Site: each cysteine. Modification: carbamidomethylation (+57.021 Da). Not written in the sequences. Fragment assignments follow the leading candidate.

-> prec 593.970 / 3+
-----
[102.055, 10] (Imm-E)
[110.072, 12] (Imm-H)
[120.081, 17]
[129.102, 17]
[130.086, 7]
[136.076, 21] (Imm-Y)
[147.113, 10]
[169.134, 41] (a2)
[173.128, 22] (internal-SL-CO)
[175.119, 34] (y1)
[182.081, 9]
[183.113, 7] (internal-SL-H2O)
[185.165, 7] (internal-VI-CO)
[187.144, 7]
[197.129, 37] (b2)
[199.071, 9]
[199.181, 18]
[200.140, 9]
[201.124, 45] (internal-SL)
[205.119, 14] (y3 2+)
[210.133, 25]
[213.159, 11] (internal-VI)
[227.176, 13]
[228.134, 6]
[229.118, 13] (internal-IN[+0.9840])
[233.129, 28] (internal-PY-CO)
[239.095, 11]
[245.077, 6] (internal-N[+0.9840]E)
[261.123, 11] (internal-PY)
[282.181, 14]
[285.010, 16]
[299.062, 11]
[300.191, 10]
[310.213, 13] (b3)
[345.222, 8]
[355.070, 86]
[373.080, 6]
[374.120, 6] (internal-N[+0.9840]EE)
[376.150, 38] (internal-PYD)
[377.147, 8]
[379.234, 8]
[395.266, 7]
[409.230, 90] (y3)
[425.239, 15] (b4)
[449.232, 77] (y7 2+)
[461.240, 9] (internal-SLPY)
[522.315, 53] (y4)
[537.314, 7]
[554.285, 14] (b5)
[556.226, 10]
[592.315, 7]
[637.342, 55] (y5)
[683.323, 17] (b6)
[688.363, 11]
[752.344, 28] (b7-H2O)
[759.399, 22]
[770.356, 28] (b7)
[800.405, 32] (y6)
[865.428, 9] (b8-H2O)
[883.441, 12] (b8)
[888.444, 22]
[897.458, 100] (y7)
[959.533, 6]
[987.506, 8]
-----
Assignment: PVIN[+0.9840]EESLPYDIPHR, 0.99
Modifications: deamidation on N4; Bond coverage: 12 of 14; Protein match: Receptor-interacting serine/threonine-protein kinase 2 (RIPK2, O43353); Species: Homo sapiens; Measured neutral mass: 1778.888 Da; Order taken from the database: P1-V2, P13-H14

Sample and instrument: The sample derives from Homo sapiens. Kinases were enriched with multidrug inhibitor beads from human samples and analysed on a 2 m monolithic silica-C18 column to discover kinase peptides. The runs were used to build a reference spectral library for kinase detection by parallel reaction monitoring. The sample: extract: multidrug inhibitor bead kinase enrichment; method: 2 m monolithic silica-C18 column, Q Exactive. Protein cleavage by trypsin. Spectra were acquired by HCD fragmentation.